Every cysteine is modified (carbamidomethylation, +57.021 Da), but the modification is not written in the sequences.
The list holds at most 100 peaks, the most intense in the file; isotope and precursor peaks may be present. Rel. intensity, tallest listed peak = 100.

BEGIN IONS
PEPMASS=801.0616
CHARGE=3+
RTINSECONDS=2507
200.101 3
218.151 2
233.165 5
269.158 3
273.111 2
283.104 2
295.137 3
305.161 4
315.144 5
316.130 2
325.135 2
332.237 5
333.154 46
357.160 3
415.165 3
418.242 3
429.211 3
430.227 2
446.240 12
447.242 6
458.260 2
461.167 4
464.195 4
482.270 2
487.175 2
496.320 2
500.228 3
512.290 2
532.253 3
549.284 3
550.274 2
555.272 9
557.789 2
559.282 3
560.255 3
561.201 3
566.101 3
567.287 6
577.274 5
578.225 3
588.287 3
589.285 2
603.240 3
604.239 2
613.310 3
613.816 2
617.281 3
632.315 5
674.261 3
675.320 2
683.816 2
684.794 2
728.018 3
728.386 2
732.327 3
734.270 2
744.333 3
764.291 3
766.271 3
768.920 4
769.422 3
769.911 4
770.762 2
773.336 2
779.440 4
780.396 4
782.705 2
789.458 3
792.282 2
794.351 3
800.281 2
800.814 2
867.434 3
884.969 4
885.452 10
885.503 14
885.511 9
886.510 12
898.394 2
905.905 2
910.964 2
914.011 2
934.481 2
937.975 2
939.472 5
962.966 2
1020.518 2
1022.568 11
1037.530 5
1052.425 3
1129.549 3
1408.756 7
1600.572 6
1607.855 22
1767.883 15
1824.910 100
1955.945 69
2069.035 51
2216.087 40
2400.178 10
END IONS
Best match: NAFLMGCAGAWSLHPSQIEIAK
Estimated confidence: almost certain
Modified residues: only the fixed ones | Elemental formula: C107H165N29O30S2 | Theoretical neutral mass: 2400.1719 Da | Matched intensity: 65% | Bonds covered: 11 of 21 | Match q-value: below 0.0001 | From protein: Citrate lyase beta subunit (CCNA_03094, A0A0H3CAR4) | Position in protein: 266-287 | Protein's organism: Caulobacter vibrioides | Order not shown by the fragments: N1-A2, G9-A10, W11-L13, P15-I20, A21-K22
Peaks accounted for: 218.151 (y2), 305.161 (a3), 315.144 (b3-18), 316.130 (b3-17), 333.154 (b3), 418.242 (a4), 429.211 (b4-17), 446.240 (b4), 447.242 (b4 13C), 549.284 (a5), 560.255 (b5-17), 577.274 (b5), 617.281 (b6-17), 768.920 (y14(2+)), 769.422 (y14(2+) 13C), 885.503 (y8), 886.510 (y8 13C), 905.905 (b17-18(2+)), 1022.568 (y9), 1408.756 (y12), 1607.855 (y15), 1767.883 (y16), 1824.910 (y17), 1955.945 (y18), 2069.035 (y19), 2216.087 (y20)

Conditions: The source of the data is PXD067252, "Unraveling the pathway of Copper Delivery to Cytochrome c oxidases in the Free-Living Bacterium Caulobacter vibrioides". The biological source of the sample is Caulobacter vibrioides NA1000. The digestion used trypsin. Acquired on timsTOF Pro.